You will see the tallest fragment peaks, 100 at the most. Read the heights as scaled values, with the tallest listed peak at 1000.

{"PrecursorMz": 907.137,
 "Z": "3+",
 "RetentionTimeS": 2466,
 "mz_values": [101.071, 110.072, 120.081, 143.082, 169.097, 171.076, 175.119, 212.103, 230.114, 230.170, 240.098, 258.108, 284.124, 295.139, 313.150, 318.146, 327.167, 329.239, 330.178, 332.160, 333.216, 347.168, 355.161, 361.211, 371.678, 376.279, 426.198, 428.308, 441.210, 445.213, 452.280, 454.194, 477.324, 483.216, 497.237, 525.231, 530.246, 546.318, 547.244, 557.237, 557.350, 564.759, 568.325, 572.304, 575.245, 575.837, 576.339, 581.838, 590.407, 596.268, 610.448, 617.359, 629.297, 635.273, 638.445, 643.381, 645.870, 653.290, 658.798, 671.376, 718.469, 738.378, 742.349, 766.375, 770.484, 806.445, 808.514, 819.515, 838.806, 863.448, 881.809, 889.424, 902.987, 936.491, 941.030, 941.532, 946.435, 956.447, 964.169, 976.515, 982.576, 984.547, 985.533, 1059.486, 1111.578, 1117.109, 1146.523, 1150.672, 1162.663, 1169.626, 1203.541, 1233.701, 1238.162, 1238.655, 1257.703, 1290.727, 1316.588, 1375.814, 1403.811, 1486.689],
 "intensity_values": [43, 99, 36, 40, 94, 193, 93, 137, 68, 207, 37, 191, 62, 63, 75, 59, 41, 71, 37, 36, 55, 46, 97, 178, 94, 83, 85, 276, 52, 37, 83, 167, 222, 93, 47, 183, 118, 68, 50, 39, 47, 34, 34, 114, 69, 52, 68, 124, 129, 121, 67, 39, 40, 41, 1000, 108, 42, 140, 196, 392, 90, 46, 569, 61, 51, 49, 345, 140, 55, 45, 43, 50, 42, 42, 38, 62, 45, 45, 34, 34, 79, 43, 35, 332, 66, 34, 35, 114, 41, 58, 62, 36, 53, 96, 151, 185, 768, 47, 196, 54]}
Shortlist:
1. (+229.16)-VVPLP(+15.99)GP(+15.99)P(+15.99)GAAGLP(+15.99)GSP(+15.99)GFP(+15.99)GPQGDR, probability 70%
Precursor neutral mass: 2718.389 Da
Fragment ions:
ion	m/z
b4	638.45
y13	1316.59
y7	742.35
b6	808.51
y10	1059.49
b2	428.31
intact tag	230.17
y13^2	658.80
b13	1403.81
int(P(+15.99)G)	171.08
int(P(+15.99)GS)	258.11
b12	1290.73
int(P(+15.99)GP(+15.99)P(+15.99)GA)	525.23
int(P(+15.99)GP(+15.99)P(+15.99)G)	454.19
y10^2	530.25
int(P(+15.99)P(+15.99)GA)	355.16
y7^2	371.68
int(P(+15.99)P(+15.99)GAAG)	483.22
y1	175.12
int(P(+15.99)P(+15.99)GAA)	426.20
int(P(+15.99)GAA)	313.15
b1	329.24
int(P(+15.99)GSP(+15.99)GF)	575.25
a4	610.45
y12	1203.54
int(P(+15.99)GP(+15.99))	284.12
int(P(+15.99)GF)	318.15
y15	1486.69
y8	889.42
a13	1375.81
y3	347.17
y20^2	956.45
y9	946.44
Imm-Q	101.07
b10	1162.66
y6	629.30
int(AA)	143.08
int(P(+15.99)GS-H2O)	240.10
y8^2	445.21
b11	1233.70
Imm-F	120.08
y11	1146.52
y11-H2O^2	564.76

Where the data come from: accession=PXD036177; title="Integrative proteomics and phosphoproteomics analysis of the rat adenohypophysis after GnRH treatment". The sample originates from Rattus norvegicus. Recorded for this sample: material: adenohypophysis; multiplexed conditions: negative control and GnRH (gonadorelin) treated. The digestion used trypsin. MS2 spectra: HCD, acquired on Q Exactive HF.